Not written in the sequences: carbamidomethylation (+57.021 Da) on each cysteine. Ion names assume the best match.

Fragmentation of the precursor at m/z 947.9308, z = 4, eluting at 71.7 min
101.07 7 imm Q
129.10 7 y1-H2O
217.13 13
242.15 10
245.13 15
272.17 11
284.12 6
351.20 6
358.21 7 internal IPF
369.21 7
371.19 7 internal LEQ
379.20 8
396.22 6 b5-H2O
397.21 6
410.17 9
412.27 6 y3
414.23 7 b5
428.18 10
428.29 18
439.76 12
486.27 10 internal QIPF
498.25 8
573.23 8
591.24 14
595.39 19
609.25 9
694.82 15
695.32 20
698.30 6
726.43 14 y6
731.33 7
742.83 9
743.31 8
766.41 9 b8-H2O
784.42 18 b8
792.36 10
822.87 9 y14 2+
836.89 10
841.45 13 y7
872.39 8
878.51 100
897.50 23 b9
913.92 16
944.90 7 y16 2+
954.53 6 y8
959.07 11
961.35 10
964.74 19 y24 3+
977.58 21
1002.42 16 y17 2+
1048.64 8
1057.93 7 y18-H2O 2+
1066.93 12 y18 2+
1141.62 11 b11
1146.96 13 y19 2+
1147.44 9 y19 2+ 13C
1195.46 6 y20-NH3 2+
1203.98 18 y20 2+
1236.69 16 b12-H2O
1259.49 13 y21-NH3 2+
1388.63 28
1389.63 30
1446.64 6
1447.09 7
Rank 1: LGGSVLEQIPFLQNCEDEDSDEDDELDSVQHKK
P(correct): 0.90
Backbone bonds with an ion: 14 of 32 | Order taken from the database: L1-V5, L6-Q8, P10-F11, L12-Q13, E18-D19, S20-E25, S28-Q30, H31-K33

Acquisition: Species listed for the study: Mus musculus and Rattus norvegicus. The digest was prepared with trypsin.